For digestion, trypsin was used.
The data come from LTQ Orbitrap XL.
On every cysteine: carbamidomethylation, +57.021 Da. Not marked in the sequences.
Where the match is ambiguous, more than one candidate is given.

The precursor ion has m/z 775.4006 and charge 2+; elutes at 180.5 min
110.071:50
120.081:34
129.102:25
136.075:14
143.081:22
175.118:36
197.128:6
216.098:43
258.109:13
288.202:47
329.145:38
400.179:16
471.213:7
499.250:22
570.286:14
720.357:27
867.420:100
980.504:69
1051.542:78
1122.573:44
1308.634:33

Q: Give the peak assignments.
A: Imm-F (120.081), b2 (143.081), y1 (175.118), internal DAA (258.109), y2 (288.202), internal DAAA (329.145), b6 (499.250), b7 (570.286), y6 (720.357), y7 (867.420), y8 (980.504), y9 (1051.542), y10 (1122.573), y12 (1308.634)

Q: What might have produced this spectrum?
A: AAVDAAAIFSETDLR - fairly confident

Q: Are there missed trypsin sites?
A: None.

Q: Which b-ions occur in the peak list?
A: b2, b6 and b7.